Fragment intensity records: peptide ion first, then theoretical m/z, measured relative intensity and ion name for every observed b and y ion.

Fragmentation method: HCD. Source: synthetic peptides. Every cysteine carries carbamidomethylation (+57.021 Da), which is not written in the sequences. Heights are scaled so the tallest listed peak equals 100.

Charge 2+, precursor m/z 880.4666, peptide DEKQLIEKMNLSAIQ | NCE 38
147.076[100%] <y1> / 245.077[12%] <b2> / 260.160[31%] <y2> / 373.172[12%] <b3> / 501.230[32%] <b4> / 558.292[2%] <b9^2> /
614.314[23%] <b5> / 615.313[8%] <b10^2> / 715.371[3%] <b12^2> / 727.398[10%] <b6> / 758.432[4%] <y13^2> / 856.441[7%] <b7> /
904.492[2%] <y8> / 984.536[3%] <b8> / 1033.535[3%] <y9> / 1229.620[2%] <b10>

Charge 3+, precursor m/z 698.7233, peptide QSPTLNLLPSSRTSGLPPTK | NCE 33
147.113[13%] <y1> / 216.098[19%] <b2> / 248.160[2%] <y2> / 345.213[14%] <y3> / 442.266[100%] <y4> / 522.296[6%] <y10^2> /
614.338[87%] <y12^2> / 670.880[38%] <y13^2> / 699.404[14%] <y7> / 727.422[21%] <y14^2> / 784.444[37%] <y15^2> / 800.451[2%] <y8> /
840.986[22%] <y16^2> / 891.510[18%] <y17^2> / 940.036[49%] <y18^2> / 983.552[6%] <y19^2> / 1130.616[2%] <y11> / 1227.669[71%] <y12> /
1340.753[11%] <y13> / 1453.837[2%] <y14> / 1567.880[2%] <y15>

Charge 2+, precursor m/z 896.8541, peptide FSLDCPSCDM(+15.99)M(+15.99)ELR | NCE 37
175.119[51%] <y1> / 235.108[100%] <b2> / 288.203[66%] <y2> / 348.192[6%] <b3> / 417.246[19%] <y3> / 463.219[46%] <b4> /
493.691[3%] <y7^2> / 537.207[3%] <y8^2> / 564.281[12%] <y4> / 585.733[22%] <y9^2> / 623.249[4%] <b5> / 665.748[3%] <y10^2> /
711.316[14%] <y5> / 807.334[1%] <b7> / 826.343[11%] <y6> / 986.374[10%] <y7> / 1073.406[13%] <y8> / 1170.459[32%] <y9> /
1330.490[3%] <y10> / 1445.516[3%] <y11>